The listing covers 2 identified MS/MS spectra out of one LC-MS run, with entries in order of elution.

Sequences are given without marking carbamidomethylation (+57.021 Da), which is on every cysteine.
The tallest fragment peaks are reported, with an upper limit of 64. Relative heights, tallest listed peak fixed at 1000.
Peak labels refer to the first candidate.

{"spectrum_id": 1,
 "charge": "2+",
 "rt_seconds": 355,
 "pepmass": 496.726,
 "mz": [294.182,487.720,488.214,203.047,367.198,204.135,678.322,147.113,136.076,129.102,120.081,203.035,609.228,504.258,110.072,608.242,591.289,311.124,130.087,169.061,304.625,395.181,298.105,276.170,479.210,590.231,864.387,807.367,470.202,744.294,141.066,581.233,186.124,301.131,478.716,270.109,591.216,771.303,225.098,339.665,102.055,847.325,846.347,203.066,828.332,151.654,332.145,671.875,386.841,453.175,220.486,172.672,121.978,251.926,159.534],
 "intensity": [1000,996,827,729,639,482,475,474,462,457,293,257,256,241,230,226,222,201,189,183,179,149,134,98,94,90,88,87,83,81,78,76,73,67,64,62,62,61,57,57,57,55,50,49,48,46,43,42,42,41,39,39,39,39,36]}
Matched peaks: y1 +K 147.113; y2 +G 204.135; y3 +Y 367.198; y4 +H 504.258; y5 +S 591.289; y6 +S 678.322; y6 2+ 339.665; y7 +Q(deam) 807.367; y8 +G 864.387; b8 846.347; y1-H2O 129.102; y1-NH3 130.087; y2-H2O 186.124; y7-H2O 2+ 395.181; b2-NH3 169.061; b3-NH3 298.105; b6-H2O 608.242; b6-NH3 609.228; b6-H2O 2+ 304.625; b7-H2O 771.303; b8-H2O 828.332; precursor-H2O 2+ 487.720; precursor-NH3 2+ 488.214; int(SH) 225.098; int(HY) 301.131; imm H 110.072; imm Y 136.076
Best candidate: QGQ(deam)SSHYGK (prob. 99%)
Chemical formula: C41H61N13O16
Share of listed intensity explained: 66%
Protein match: Repetin (RPTN, Q6XPR3)

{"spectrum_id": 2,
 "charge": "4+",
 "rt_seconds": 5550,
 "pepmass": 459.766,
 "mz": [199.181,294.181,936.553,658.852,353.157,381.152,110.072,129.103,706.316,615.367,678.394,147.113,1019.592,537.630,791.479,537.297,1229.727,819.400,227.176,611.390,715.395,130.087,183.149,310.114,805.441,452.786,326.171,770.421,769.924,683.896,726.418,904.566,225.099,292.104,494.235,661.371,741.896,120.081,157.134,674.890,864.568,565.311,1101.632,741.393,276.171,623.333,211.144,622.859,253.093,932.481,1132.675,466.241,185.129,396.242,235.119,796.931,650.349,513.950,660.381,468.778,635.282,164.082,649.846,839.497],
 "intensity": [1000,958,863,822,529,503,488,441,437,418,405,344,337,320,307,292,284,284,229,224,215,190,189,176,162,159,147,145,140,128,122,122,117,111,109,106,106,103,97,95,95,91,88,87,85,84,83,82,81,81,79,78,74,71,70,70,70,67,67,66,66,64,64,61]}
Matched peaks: y1 +K 147.113; y2 +F 294.181; y4 +RD 565.311; y5 +L 678.394; y6 +L 791.479; y6 2+ 396.242; y7 +L 904.566; y7 2+ 452.786; y8 +D 1019.592; y9 +I 1132.675; y10 +P 1229.727; y10 2+ 615.367; y11 2+ +H 683.896; y13 2+ +GD 769.924; y14 2+ +A 805.441; y14 3+ 537.297; b2 +LL 227.176; b9 932.481; y1-H2O 129.103; y1-NH3 130.087; y2-H2O 276.171; y5-H2O 660.381; y5-NH3 661.371; y11-H2O 2+ 674.890; y14-NH3 2+ 796.931; a2 199.181; int(LA-CO) 157.134; int(PI-CO) 183.149; int(LA) 185.129; int(PI) 211.144; int(DH-CO) 225.099; int(HP) 235.119; int(DH) 253.093; int(GDH) 310.114; int(PID) 326.171; int(AGDH) 381.152; imm H 110.072; imm F 120.081; y14 3+ isotope 537.630; y13 2+ isotope 770.421
Best candidate: LLAGDHPIDLLLRDFK (prob. 99%)
Chemical formula: C85H138N22O23
Share of listed intensity explained: 66%
Protein match: SPARC-like protein 1 (SPARCL1, Q14515)

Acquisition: The sample comes from Homo sapiens. Sample details: material: saliva; clinical group: healthy. enzyme=trypsin. Fragmentation = HCD.